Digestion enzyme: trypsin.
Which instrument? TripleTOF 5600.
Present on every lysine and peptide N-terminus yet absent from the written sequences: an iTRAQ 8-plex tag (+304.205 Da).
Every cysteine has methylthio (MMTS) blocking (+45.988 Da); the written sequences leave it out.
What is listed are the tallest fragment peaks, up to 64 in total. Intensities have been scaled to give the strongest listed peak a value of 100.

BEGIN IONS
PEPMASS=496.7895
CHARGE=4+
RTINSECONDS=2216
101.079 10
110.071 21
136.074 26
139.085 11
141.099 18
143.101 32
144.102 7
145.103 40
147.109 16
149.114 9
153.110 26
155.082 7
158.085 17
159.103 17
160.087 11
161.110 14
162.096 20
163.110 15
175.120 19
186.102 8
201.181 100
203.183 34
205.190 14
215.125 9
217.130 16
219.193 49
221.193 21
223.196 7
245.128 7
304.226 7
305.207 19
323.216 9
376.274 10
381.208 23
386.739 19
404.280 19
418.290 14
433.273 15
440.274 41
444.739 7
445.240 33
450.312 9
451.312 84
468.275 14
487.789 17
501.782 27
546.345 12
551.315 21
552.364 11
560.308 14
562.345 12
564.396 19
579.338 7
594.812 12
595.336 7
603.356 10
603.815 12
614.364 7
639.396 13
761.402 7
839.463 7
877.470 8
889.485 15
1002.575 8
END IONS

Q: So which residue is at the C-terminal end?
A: The residue is lysine (K).

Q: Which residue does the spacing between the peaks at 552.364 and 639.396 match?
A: Gap 87.032: serine (S), residue mass 87.032.

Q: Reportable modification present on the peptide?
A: No, none.

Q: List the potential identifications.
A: QRGDQLVPFSTK [99%]

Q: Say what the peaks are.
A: 381.21 = b4++ | 433.27 = b1 | 445.24 = b5++ | 451.31 = y1 | 501.78 = b6++ | 551.32 = b7++ | 552.36 = y2 | 603.36 = y8-H2O++ | 639.40 = y3 | 761.40 = b4 | 889.49 = b5 | 1002.58 = b6

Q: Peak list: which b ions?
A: b1, b4, b5, b6 and b7.

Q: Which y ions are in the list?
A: y1, y2 and y3.

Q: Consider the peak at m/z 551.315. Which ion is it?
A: m/z 551.315, ion b7++, the first 7 residues (QRGDQLV), charge 2+.